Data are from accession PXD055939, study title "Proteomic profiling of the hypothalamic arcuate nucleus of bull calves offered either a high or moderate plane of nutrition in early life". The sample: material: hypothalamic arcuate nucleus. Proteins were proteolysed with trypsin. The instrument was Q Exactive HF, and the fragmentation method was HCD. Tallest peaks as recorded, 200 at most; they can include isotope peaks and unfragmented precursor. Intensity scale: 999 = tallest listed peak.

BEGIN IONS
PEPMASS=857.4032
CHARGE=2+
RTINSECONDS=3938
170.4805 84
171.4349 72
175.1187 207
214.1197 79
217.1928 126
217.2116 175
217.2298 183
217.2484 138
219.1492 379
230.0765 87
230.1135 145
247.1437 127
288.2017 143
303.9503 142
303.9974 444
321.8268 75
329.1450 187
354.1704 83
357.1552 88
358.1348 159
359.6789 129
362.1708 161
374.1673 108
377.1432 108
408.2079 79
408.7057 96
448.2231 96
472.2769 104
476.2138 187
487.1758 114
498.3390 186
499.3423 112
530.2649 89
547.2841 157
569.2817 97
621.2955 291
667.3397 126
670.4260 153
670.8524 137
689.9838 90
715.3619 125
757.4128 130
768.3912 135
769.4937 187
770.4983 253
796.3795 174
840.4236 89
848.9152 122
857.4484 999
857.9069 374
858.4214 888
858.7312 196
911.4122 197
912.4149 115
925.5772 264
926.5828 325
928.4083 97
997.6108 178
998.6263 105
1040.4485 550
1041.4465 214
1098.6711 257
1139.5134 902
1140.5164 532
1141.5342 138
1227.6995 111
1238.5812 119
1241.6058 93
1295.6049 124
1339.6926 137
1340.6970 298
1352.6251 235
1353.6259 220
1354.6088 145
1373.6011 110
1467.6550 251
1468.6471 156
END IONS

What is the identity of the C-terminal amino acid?
Arginine [R].

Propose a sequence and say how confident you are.
VFDGGVVEDESYEIR
Confidence: 99%

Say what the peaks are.
175.12 is y1, 214.12 is internal GGV, 219.15 is a2, 230.08 is internal DGG, 247.14 is b2, 288.20 is y2, 329.15 is internal DGGV, 362.17 is b3, 377.14 is internal FDGG, 476.21 is b5, 667.34 is y5, 796.38 is y6, 911.41 is y7, 912.41 is y7 isotope, 1040.45 is y8, 1041.45 is y8 isotope, 1139.51 is y9, 1140.52 is y9 isotope, 1238.58 is y10, 1295.60 is y11, 1352.63 is y12, 1353.63 is y12 isotope, 1467.66 is y13, 1468.65 is y13 isotope

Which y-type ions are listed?
y1, y2, y5, y6, y7, y8, y9, y10, y11, y12 and y13.

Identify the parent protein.
cGMP-dependent 3',5'-cyclic phosphodiesterase (PDE2A, P14099), residues 424 to 438.

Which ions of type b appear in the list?
b2, b3 and b5.

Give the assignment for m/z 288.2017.
Identity of m/z 288.2017: y2 - the last 2 residues (IR), charge 1+.